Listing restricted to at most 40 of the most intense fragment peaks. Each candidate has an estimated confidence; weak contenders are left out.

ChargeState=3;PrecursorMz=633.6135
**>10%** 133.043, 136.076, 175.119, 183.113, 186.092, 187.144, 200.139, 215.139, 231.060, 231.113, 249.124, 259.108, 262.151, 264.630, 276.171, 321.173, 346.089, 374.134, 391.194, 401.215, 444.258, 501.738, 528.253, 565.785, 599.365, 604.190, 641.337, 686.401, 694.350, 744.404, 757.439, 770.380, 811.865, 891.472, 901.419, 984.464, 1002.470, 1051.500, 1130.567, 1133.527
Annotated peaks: y1 +R (175.12) | y2 +S (262.15) | y3 +E (391.19) | y4 +H (528.25) | y4^2 (264.63) | y5 +L (641.34) | y5^2 (321.17) | y6 +E (770.38) | y7 +M (901.42) | y8 +T (1002.47) | y8^2 (501.74) | y9 +K (1130.57) | y9^2 (565.79) | y13^2 (811.87) | y8-H2O (984.46) | b2-H2O (259.11) | b3-H2O (374.13) | b5-H2O (604.19) | a2 (249.12) | internal DD (231.06) | internal FK (276.17) | internal DDD (346.09)
Sequences that fit:
  EFDDDFKTMELHESR | 0.99
Modifications: none | Monoisotopic mass: 1897.8152 Da | Precursor mass error: +1.8 ppm | Matched intensity: 60% | Bonds covered: 10 of 14 | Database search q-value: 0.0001 | Source protein: SHSP domain-containing protein (DPMN_013538, A0A9D4S2L9) | Taxon: Dreissena polymorpha | Residues the ladder does not order: E1-F2, D3-F6

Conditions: The biological source of the sample is Dreissena polymorpha. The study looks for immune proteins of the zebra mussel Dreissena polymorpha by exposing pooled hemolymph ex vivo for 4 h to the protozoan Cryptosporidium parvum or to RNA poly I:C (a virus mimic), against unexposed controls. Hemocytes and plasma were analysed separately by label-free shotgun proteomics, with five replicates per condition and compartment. The peptides come from proteins digested with trypsin. Note that the instrument was Q Exactive HF.